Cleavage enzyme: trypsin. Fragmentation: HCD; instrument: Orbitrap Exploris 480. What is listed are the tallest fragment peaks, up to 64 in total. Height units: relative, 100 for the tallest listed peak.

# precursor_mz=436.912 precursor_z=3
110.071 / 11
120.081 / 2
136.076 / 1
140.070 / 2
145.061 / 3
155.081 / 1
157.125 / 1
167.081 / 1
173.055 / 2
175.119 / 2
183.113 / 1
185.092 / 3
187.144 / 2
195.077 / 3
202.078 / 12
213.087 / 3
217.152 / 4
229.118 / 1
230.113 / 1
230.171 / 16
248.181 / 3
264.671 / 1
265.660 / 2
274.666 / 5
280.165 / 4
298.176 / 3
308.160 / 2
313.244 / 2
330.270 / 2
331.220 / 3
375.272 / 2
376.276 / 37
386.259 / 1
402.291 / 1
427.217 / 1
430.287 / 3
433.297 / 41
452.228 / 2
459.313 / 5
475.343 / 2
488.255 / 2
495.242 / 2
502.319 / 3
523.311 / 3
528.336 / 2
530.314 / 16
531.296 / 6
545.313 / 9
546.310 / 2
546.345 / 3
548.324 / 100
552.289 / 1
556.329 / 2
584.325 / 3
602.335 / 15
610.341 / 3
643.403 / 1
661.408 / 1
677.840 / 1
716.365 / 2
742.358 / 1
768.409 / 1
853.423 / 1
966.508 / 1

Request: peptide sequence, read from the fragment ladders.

Precursor at m/z 436.912 and 3+, hence neutral mass 1307.714 Da.

In the y series, reading runs from the C-terminus and begins at water plus a proton (19.018):
y1 376.276: +357.258 = K(+229.16)
y2 523.311: +147.035 = M(+15.99)
y3 610.341: +87.030 = S
Gap between the last y ion and the whole peptide (MH+): 698.38 = a gap of unknown composition

b ions, from the N-terminus, starting at a proton (1.007):
b1 331.220: +330.213 = T with the terminal +229.16
b2 430.287: +99.067 = V
b3 545.313: +115.026 = D
b4 602.335: +57.022 = G

Between the cleavages of b 602.335 and y 610.341, by the precursor mass: 97.05 = P

The peptide (tmt)-TVDGPSM(ox)K(tmt) is the match, with a theoretical mass of 1307.716 Da.

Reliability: 99%
Fragment matches:
230.171  tag ion
331.220  b1
376.276  y1
402.291  a2
430.287  b2
459.313  y2-CH4SO
523.311  y2
545.313  b3
546.345  y3-CH4SO
584.325  b4-H2O
602.335  b4
610.341  y3
643.403  y4-CH4SO
768.409  b6-H2O